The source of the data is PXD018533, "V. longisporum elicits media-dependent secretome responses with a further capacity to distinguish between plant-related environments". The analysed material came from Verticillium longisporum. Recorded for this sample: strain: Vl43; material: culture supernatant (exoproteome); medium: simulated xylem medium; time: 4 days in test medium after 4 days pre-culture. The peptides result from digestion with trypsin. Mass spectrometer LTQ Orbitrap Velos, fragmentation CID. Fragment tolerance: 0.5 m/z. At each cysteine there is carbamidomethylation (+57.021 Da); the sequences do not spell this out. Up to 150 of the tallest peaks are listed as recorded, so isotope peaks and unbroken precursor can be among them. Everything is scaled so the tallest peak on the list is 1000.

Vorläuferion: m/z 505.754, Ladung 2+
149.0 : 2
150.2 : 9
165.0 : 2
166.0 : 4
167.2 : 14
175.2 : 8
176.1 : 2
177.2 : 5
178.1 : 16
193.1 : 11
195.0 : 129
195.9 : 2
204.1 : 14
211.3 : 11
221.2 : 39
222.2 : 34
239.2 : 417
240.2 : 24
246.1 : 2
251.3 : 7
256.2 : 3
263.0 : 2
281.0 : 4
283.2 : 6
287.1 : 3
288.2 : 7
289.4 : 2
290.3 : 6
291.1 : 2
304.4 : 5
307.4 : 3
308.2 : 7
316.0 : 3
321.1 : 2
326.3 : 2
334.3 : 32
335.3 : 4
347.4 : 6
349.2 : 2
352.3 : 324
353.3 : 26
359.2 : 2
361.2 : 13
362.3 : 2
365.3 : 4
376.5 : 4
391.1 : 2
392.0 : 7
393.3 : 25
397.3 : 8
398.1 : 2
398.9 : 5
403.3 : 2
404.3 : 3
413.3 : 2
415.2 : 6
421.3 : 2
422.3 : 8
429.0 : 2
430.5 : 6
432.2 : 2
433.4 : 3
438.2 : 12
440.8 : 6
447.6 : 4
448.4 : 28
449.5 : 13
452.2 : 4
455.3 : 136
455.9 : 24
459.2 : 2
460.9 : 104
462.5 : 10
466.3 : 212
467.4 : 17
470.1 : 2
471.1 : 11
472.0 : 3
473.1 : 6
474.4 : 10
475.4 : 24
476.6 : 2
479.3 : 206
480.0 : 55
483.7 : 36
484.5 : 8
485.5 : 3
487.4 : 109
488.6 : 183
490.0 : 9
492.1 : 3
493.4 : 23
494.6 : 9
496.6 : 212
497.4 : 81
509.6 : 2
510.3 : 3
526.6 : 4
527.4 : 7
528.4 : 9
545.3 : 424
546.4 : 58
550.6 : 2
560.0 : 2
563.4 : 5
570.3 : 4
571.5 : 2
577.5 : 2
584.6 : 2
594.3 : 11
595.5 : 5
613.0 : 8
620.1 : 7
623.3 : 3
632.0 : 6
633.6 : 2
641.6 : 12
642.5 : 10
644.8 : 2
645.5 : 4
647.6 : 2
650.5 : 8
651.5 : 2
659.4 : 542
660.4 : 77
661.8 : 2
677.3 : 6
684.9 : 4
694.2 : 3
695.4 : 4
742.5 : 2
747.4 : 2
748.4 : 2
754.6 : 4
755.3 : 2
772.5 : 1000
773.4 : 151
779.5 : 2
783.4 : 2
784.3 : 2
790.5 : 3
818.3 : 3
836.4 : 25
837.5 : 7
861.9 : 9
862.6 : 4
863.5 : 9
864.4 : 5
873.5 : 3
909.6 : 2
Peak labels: y7 (772.5) | y6 (659.4) | y5 (545.3) | b2 (239.2) | b3 (352.3) | b4 (466.3) | precursor-H2O++ (496.6) | y7 isotope (773.4) | y8++ (455.3) | y6 isotope (660.4) | b2-H2O (221.2) | b3-H2O (334.3) | b3 isotope (353.3) | b8 (836.4) | b4 isotope (467.4) | b8 isotope (837.5)
Likeliest peptide: THLNPSGER [0.99]
Mods: none | Molecular formula: C41H67N15O15 | Measured neutral mass: 1009.493 Da | Order not fixed by the main ion series: P5-E8